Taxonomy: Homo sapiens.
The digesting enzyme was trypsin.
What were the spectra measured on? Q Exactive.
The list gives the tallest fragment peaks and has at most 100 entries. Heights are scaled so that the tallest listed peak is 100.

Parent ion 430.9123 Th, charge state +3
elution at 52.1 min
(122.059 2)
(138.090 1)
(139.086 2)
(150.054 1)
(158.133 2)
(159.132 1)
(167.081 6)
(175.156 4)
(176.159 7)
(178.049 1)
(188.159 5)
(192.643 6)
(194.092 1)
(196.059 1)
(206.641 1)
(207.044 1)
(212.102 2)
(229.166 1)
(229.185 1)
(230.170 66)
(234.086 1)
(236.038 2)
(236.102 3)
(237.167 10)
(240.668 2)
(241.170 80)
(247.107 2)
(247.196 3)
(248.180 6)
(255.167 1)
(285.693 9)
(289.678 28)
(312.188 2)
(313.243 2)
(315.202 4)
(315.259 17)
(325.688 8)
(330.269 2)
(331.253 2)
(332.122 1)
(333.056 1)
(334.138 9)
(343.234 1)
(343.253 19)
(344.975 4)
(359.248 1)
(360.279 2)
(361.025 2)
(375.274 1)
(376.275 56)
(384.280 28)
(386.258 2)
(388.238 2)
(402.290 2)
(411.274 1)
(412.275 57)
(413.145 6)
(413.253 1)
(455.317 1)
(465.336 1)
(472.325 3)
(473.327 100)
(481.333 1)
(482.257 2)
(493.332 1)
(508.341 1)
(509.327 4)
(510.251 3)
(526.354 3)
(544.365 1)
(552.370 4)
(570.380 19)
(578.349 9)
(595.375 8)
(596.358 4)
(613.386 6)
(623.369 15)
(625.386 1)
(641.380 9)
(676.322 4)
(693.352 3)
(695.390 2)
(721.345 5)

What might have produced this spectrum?
[TMT6plex]-LS[Phospho]PNPPK[TMT6plex]
ID confidence: secure, 99%
Not ruled out: nothing close

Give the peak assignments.
212.102: internal-PN
230.170: cleaved tag
237.167: y2++
285.693: y3++
315.259: a1
343.253: b1
359.248: y1-NH3
376.275: y1
412.275: b2-H3PO4
455.317: y2-H2O
473.327: y2
482.257: a2
509.327: b3-H3PO4
510.251: b2
552.370: y3-H2O
570.380: y3
623.369: b4-H3PO4
693.352: a4
721.345: b4

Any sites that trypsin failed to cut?
Zero.

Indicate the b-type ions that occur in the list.
b1, b2 and b4.